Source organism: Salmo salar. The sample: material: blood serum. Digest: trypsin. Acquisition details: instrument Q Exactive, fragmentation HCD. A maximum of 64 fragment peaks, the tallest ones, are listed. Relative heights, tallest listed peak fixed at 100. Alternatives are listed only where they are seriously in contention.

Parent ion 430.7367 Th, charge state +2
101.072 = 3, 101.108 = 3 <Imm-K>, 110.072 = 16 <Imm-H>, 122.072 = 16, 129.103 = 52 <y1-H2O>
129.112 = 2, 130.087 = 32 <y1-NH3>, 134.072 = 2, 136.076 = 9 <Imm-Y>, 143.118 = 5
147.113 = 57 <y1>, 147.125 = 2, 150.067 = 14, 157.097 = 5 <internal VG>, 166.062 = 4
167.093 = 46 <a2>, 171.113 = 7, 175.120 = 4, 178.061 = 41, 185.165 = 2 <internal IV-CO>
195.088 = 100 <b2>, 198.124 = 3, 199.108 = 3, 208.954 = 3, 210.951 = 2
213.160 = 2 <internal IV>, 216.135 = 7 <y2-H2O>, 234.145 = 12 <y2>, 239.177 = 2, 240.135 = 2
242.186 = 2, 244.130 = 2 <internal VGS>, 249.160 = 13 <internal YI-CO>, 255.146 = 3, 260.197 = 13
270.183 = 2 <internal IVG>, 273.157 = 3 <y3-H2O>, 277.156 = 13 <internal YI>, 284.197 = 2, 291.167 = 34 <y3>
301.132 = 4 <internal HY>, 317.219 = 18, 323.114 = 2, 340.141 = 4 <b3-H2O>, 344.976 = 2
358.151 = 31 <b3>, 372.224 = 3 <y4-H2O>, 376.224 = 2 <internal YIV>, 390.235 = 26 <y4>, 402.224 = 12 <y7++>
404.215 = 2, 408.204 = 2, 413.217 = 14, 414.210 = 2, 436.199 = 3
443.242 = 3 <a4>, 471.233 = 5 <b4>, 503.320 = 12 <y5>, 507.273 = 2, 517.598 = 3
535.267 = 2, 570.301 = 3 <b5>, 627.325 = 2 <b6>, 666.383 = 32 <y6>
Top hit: GHYIVGSK
Confidence: confident, 99%
Modifications: none; Elemental formula: C39H61N11O11; Calculated mass: 859.4552 Da; Error: +4.2 ppm; Bond coverage: 7 of 7; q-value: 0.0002; Measured neutral mass: 859.459 Da; Order not shown by the fragments: none